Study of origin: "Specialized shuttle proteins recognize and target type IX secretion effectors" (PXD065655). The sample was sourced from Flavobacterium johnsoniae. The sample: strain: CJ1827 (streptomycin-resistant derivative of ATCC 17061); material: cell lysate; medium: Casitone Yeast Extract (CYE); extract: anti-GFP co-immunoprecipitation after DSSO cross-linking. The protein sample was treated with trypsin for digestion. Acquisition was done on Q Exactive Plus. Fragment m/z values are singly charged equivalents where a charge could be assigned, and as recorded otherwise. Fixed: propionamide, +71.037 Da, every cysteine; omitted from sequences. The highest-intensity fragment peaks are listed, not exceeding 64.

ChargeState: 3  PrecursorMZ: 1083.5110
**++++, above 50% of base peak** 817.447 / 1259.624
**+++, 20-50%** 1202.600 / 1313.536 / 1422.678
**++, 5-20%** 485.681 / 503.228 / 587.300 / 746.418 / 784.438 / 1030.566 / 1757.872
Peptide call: FGNVGSYNMDLDPTLTTYGGDNVASNSGILR
P(correct): 0.60
Other contenders: none of these (prob. 0.40)
Identified fragments: 746.42 y7+; 817.45 y8+; 1030.57 y10+; 1202.60 y12+; 1259.62 y13+; 1422.68 y14+; 1313.54 b12+